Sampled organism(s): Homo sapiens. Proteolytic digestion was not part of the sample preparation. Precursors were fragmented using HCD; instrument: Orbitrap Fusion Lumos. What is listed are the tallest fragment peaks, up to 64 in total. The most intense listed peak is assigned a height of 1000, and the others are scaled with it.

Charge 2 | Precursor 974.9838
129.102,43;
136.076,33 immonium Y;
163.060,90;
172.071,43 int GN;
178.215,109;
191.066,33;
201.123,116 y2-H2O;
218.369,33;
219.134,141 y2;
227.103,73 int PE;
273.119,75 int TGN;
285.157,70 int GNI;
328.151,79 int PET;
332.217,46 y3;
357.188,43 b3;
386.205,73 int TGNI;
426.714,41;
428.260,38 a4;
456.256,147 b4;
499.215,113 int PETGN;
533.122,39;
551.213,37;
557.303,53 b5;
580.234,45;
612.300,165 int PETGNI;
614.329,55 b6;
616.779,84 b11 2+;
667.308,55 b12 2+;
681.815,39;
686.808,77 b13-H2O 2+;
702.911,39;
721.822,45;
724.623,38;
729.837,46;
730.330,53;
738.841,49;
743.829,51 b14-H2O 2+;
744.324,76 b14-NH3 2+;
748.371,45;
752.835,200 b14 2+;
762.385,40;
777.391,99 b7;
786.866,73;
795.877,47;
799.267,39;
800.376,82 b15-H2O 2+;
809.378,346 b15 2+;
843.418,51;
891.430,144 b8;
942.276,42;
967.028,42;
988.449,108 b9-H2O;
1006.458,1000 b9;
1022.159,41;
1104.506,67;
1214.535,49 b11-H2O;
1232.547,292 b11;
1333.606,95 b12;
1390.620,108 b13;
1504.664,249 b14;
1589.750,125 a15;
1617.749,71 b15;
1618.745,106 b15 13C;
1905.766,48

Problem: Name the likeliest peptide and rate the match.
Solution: {"ERAVTGYNDPETGNIISL": 0.99}

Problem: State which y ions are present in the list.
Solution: y2 and y3.

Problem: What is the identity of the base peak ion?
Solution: m/z 1006.458 is identified as b9, representing the first 9 residues (ERAVTGYND), charge 1+.